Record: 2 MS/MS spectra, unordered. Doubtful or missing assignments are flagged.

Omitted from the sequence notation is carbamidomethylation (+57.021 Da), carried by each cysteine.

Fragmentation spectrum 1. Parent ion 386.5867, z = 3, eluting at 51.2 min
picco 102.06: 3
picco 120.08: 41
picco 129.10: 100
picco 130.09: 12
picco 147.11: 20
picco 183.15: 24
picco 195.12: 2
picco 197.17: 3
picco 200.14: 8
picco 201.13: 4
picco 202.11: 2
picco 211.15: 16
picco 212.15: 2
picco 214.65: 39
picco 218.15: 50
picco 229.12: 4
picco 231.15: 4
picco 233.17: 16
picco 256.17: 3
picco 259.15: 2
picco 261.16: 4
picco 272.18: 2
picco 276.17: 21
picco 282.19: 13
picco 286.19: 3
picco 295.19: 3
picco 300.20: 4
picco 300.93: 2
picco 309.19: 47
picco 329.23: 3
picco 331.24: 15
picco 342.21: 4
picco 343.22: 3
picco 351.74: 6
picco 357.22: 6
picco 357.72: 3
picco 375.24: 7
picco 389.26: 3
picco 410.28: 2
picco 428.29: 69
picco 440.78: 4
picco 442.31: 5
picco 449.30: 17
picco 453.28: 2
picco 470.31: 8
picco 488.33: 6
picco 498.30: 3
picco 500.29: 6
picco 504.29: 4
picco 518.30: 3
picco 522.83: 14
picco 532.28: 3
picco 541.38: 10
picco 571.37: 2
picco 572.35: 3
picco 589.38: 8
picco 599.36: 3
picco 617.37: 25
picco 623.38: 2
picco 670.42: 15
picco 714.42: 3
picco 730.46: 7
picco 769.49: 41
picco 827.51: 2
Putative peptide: LFKVELPIAK
Certainty: 0.75
Not ruled out: LFKVELPLAK - 0.25
Leucine and isoleucine cannot be told apart here.
What each peak is (first sequence): y1+ at 147.11; y2+ at 218.15; y3+ at 331.24; y4+ at 428.29; y4++ at 214.65; y5+ at 541.38; y6+ at 670.42; y7+ at 769.49; y8++ at 449.30; y9++ at 522.83; b2+ at 261.16; b3+ at 389.26; b4+ at 488.33; b5+ at 617.37; b6+ at 730.46; b7+ at 827.51; y1-H2O+ at 129.10; y1-NH3+ at 130.09; y2-H2O+ at 200.14; y2-NH3+ at 201.13; y4-H2O+ at 410.28; y8-NH3++ at 440.78; b5-H2O+ at 599.36; b6-NH3++ at 357.22; a2+ at 233.17; a5+ at 589.38; int LP-CO at 183.15; int LP at 211.15; int VE at 229.12; int FK at 276.17; int PIA at 282.19; int VEL at 342.21; int FKV at 375.24; int ELPI at 453.28; int FKVE at 504.29; imm(E) at 102.06; imm(F) at 120.08

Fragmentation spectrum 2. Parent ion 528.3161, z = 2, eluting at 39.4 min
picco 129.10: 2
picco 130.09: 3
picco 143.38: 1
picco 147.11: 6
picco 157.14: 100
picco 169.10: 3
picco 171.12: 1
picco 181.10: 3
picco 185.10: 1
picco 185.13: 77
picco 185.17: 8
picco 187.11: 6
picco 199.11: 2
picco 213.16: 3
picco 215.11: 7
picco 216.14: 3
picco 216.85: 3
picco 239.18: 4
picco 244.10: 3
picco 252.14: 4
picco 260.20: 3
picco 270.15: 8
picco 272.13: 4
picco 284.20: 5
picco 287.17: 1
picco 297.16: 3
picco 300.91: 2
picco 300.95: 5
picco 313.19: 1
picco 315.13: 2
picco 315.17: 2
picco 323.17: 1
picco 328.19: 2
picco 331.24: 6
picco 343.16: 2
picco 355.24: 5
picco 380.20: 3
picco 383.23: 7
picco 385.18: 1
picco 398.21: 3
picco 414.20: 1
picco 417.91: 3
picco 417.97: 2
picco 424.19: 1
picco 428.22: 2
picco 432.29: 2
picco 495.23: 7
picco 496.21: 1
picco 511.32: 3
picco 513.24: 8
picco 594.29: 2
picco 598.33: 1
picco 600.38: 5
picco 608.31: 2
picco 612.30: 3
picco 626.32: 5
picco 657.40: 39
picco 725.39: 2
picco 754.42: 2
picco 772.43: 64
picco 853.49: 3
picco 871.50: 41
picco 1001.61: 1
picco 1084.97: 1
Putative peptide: ALVDGAPTAIK
Certainty: 0.50
Not ruled out: ALVDGAPTALK - 0.50
Leucine and isoleucine cannot be told apart here.
What each peak is (first sequence): y1+ at 147.11; y2+ at 260.20; y3+ at 331.24; y4+ at 432.29; y6+ at 600.38; y7+ at 657.40; y8+ at 772.43; y9+ at 871.50; b2+ at 185.13; b3+ at 284.20; b8+ at 725.39; y1-H2O+ at 129.10; y1-NH3+ at 130.09; y8-H2O+ at 754.42; y9-H2O+ at 853.49; a2+ at 157.14; int AP at 169.10; int PT-CO at 171.12; int PT-H2O at 181.10; int LV-CO at 185.17; int VD-CO at 187.11; int PT at 199.11; int LV at 213.16; int VD at 215.11; int DGA at 244.10; int APT-H2O at 252.14; int APT at 270.15; int VDG at 272.13; int LVD at 328.19; int VDGA at 343.16; int PTAI at 383.23

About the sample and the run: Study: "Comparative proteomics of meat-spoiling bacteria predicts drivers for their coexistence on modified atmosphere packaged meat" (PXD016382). The sample: material: bacterial cells; medium: meat simulation medium; time: exponential growth phase. Proteolytic enzyme: trypsin. Acquired on Q Exactive HF-X with HCD.